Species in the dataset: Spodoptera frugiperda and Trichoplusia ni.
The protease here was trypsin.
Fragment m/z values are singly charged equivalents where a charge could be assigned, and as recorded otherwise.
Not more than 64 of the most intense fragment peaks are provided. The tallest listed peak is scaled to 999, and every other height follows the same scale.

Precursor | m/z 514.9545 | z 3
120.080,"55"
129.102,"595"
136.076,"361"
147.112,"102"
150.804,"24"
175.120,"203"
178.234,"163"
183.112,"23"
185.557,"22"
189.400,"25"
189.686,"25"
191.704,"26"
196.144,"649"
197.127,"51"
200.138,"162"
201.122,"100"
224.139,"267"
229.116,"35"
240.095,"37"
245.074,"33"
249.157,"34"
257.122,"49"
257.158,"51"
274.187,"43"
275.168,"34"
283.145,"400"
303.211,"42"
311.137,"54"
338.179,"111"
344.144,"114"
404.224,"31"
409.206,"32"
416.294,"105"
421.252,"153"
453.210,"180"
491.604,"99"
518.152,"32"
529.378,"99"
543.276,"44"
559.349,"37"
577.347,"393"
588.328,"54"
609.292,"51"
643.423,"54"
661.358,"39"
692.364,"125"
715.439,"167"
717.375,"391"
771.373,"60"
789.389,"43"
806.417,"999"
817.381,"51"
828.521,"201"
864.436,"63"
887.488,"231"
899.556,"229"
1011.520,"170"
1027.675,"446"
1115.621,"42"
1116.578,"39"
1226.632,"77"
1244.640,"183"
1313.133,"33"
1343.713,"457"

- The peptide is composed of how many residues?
  It contains 13 residues.

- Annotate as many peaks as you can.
  147.112 y_1; 303.211 y_2; 416.294 y_3; 529.378 y_4; 643.423 y_5; 887.488 y_7; 1244.640 y_10; 1343.713 y_11; 200.138 b_2; 543.276 b_5; 771.373 b_7; 129.102 y_1-H2O; 1226.632 y_10-H2O; 183.112 b_2-NH3

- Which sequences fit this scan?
  AKVEDIDENLLRK, probability 99%

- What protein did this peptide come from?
  X-ray repair cross-complementing protein 6-like (LOC113494785, A0A7E5VL89, Trichoplusia ni), residues 529 to 541.

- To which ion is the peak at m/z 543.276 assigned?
  For m/z 543.276, the assignment is b_5: the first 5 residues (AKVED), charge 1+.